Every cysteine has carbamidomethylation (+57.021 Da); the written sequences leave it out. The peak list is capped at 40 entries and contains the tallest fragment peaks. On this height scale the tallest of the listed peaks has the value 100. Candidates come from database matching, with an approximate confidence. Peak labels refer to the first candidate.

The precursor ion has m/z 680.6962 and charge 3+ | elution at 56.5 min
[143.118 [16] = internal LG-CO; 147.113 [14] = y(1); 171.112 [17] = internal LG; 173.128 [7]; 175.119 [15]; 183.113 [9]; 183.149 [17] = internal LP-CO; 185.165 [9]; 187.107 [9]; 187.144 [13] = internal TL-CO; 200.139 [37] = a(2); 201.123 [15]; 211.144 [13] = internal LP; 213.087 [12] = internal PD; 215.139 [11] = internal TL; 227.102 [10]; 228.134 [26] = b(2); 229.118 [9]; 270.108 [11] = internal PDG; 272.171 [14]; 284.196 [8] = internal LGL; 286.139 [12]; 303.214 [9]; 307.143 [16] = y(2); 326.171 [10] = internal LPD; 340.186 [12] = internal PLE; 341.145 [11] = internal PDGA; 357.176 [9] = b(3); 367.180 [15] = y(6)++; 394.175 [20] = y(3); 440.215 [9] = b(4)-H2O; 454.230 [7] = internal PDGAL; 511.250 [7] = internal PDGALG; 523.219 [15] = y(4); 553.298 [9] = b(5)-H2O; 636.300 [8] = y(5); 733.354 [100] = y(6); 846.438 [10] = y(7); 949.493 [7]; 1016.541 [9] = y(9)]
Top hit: NLETLPDGALGLIPLESCK, probability 0.99
Intensity explained: 79% | Bonds covered: 10 of 18 | From protein: ribose-phosphate diphosphokinase (prs, C7G8B8) | Organism: Roseburia intestinalis

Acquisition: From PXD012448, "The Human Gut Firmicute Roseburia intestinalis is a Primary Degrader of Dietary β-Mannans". The sample comes from Roseburia intestinalis L1-82. Experimental condition: strain: L1-82; genome: PRJNA30005; medium: YCFA with 0.5% glucose; time: mid-exponential phase. Enzyme used for proteolysis: trypsin. For these measurements the instrument was Q Exactive and fragmentation was done by HCD.